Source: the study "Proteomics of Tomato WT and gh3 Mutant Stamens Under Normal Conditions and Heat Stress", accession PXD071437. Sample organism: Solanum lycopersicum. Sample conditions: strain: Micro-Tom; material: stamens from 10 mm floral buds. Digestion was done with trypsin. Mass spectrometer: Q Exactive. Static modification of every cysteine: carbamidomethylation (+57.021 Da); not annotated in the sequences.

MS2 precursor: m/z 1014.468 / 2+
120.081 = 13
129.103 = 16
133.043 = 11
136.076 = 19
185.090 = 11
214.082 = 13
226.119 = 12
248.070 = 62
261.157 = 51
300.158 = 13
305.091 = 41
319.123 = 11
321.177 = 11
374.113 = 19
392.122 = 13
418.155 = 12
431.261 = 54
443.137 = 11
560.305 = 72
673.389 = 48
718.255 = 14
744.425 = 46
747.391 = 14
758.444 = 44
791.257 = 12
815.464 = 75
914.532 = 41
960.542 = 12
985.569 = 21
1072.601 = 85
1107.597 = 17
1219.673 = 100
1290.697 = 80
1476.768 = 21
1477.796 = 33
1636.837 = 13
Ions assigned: {"y2 +NK": 261.16, "y4 +GI": 431.26, "y5 +E": 560.31, "y6 +I": 673.39, "y7 +A": 744.43, "y8 +A": 815.46, "y9 +V": 914.53, "y10 +A": 985.57, "y11 +S": 1072.60, "y12 +F": 1219.67, "y13 +A": 1290.70, "b2 +SC": 248.07, "b3 +G": 305.09, "b4 +S": 392.12, "y1-H2O": 129.10, "b4-H2O": 374.11, "b7-H2O": 791.26, "internal IEG": 300.16, "internal CWA": 418.16, "immonium F": 120.08, "immonium C(cam)": 133.04}
Proposed peptides: {"SCGSCWAFSAVAAIEGINK": 0.99}
Elemental formula: C87H134N24O28S2
Bonds covered: 14 of 18
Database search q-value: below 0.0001
Species: Solanum lycopersicum
Measured neutral mass: 2026.921 Da
Order taken from the database: S1-C2, C5-W6, G16-I17, N18-K19